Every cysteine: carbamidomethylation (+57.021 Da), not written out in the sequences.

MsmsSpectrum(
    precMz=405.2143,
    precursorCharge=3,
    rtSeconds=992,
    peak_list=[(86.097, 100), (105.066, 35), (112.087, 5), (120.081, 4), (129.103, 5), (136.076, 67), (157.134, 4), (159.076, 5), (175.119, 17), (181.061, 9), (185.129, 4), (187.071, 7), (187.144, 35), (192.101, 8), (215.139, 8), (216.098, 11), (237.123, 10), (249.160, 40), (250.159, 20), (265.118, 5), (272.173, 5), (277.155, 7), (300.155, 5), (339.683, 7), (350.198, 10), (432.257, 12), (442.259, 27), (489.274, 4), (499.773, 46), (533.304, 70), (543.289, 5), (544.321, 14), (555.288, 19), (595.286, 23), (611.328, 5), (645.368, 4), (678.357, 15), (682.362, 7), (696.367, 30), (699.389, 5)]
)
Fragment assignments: y1+ +R = 175.12 | y2+ +P = 272.17 | y4++ +AR = 250.16 | y6+ +AE = 699.39 | y6++ = 350.20 | y8++ +AL = 442.26 | y9++ +D = 499.77 | b2+ +SQ = 216.10 | y5-NH3+ = 611.33 | y6-NH3+ = 682.36 | y10-NH3++ = 555.29 | int DAL = 300.16 | imm(L/I) = 86.10 | imm(R-NH3) = 112.09
Match: SQDALAEARPR - 0.99
Modifications: none
Monoisotopic mass: 1212.6211 Da
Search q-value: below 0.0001
Observed mass: 1212.621 Da
Residues whose order the peaks leave open: S1-Q2, A4-L5, A6-E7, A8-R9

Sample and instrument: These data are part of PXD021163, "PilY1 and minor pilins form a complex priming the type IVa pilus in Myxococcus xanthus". Sample organism: Myxococcus xanthus DK 1622. Protein cleavage by trypsin. Spectrometer: Q Exactive.